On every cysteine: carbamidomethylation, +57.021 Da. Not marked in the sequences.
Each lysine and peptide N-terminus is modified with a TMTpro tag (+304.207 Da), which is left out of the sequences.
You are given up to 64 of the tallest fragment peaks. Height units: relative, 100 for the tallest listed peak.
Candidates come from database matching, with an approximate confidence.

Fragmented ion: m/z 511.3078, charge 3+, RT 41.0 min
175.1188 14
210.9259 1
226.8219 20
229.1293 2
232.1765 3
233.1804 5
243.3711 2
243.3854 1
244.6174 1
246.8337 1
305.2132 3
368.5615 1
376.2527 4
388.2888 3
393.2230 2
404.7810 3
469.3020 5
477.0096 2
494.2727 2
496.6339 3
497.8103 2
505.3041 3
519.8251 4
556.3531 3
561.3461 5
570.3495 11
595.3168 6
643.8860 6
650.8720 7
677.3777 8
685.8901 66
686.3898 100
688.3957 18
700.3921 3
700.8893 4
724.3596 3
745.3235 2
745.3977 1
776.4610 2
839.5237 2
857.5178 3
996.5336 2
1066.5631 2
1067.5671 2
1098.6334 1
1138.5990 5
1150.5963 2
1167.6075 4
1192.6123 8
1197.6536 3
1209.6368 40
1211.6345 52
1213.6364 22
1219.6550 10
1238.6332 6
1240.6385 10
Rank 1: AKETTFAR
Estimated probability: 90%
Mods: only the fixed ones
Chemical formula: C56[13C]14H116N14[15N]4O19
Precursor mass error: +0.0 ppm
Backbone bonds with an ion: 7 of 7
Measured neutral mass: 1530.902 Da
Residues whose order the peaks leave open: none
Peak annotations:
175.1188  y1
229.1293  y2-NH3
305.2132  tag ion
376.2527  b1
393.2230  y3
404.7810  b2^2+
469.3020  b3^2+
494.2727  y4
505.3041  precursor-H2O^3+
519.8251  b4^2+
561.3461  b5-H2O^2+
570.3495  b5^2+
595.3168  y5
643.8860  b6^2+
724.3596  y6

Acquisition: Proteolysis was carried out with trypsin. Data acquired on Orbitrap Fusion Lumos.